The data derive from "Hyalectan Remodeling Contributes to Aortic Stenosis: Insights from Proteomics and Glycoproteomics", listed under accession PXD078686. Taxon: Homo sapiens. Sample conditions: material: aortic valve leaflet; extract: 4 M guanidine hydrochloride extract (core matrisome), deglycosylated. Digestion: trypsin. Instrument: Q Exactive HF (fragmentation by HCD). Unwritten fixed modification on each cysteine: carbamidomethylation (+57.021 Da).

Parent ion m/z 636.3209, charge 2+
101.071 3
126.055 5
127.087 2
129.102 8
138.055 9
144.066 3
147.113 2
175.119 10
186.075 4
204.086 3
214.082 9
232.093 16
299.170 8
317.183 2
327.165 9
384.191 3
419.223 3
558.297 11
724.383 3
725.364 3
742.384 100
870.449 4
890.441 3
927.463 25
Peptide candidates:
- SGSLGQPSPSAQR (99%)
Modifications: none
Molecular formula: C51H86N18O20
Matched intensity: 81%
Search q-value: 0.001
Protein: Tensin-1 (TNS1, Q9HBL0)
Protein positions: 1221-1233
Taxon: Homo sapiens
Measured neutral mass: 1270.627 Da
Stretches of unproven order: S1-S3, P7-S8, P9-Q12
Annotated peaks:
742.384,y7
927.463,y9
232.093,b3
558.297,y5
175.119,y1
214.082,b3-18
327.165,b4-18
299.170,internal LGQ
870.449,y8
101.071,imm(Q)
384.191,b5-18
725.364,y7-17